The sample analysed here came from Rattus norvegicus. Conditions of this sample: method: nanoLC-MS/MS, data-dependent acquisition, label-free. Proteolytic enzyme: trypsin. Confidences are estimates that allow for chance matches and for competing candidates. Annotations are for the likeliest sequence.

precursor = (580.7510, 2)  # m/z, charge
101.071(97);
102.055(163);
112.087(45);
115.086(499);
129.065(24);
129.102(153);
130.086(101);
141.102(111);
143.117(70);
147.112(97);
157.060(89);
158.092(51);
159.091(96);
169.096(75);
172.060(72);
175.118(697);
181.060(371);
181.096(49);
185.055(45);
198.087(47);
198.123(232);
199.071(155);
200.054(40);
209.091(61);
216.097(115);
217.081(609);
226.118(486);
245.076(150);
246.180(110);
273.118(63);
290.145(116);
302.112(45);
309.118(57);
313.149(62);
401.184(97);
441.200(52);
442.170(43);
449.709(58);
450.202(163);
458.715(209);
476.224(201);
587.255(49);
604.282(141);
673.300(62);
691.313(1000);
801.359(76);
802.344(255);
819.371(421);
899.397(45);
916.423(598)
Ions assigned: y_5 = 691.313 | y_1 = 175.118 | a_2 = 217.081 | y_7 = 916.423 | int(PQ) = 226.118 | y_6 = 819.371 | y_6-NH3 = 802.344 | int(PQ-CO) = 198.123 | y_7(2+) = 458.715 | y_3 = 476.224 | y_7-NH3(2+) = 450.202 | imm E = 102.055 | b_2 = 245.076 | y_4 = 604.282 | y_2 = 290.145 | int(QS) = 216.097 | imm Q = 101.071 | y_6-H2O(2+) = 401.184 | imm W = 159.091 | y_6-H2O = 801.359 | y_2-NH3 = 273.118 | y_5-H2O = 673.300 | int(PQS) = 313.149 | y_7-H2O(2+) = 449.709 | y_1-NH3 = 158.092 | y_4-NH3 = 587.255 | int(QS-H2O) = 198.087 | int(WD) = 302.112 | y_7-NH3 = 899.397 | imm R-NH3 = 112.087
Assignment: DEPQSQWDR
Confidence: confident, 99%
Mods: none
Theoretical neutral mass: 1159.4894 Da
Error: -1.7 ppm
Intensity explained: 74%
Backbone bonds with an ion: 7 of 8
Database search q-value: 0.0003
Protein match: Apolipoprotein A-I (Apoa1, P04639)
Taxon: Rattus norvegicus
Observed mass: 1159.487 Da
Specificity: one end was not made by the enzyme